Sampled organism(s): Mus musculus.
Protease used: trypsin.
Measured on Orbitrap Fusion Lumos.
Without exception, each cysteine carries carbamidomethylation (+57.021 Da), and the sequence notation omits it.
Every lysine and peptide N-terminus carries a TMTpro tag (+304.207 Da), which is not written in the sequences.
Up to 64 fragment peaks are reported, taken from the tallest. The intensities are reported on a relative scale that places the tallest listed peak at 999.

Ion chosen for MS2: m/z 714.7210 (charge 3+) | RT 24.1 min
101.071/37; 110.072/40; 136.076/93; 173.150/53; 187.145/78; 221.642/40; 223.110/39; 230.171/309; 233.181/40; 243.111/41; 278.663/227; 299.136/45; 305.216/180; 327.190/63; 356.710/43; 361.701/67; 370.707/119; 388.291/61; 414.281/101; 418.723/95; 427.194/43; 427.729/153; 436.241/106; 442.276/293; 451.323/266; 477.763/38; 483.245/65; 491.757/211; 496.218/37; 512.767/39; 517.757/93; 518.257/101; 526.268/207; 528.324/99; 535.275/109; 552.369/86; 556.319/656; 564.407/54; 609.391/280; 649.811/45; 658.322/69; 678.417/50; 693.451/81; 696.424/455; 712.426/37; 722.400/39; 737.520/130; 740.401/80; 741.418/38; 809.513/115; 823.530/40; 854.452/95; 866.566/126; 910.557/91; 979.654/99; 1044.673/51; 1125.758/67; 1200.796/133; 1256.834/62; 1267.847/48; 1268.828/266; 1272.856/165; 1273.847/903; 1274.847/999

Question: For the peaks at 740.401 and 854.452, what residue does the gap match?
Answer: It works out to 114.051, which fits asparagine (N) (residue mass 114.043).

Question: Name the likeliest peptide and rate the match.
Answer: HNPSNQSYTLSGTK, probability 99%

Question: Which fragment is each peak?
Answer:
  101.07 immonium Q
  110.07 immonium H
  136.08 immonium Y
  221.64 b1++
  243.11 int(NQ)
  278.66 b2++
  299.14 int(NPS)
  305.22 tag ion
  327.19 b3++
  361.70 b4-H2O++
  370.71 b4++
  414.28 a1
  418.72 b5-H2O++
  427.19 int(PSNQ)
  427.73 b5++
  442.28 b1
  451.32 y1
  483.25 b6-NH3++
  491.76 b6++
  526.27 b7-H2O++
  528.32 a2
  535.28 b7++
  552.37 y2
  556.32 b2
  609.39 y3
  658.32 b9-H2O++
  678.42 y4-H2O
  696.42 y4
  722.40 b4-H2O
  740.40 b4
  809.51 y5
  854.45 b5
  910.56 y6

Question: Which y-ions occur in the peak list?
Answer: y1, y2, y3, y4, y5 and y6.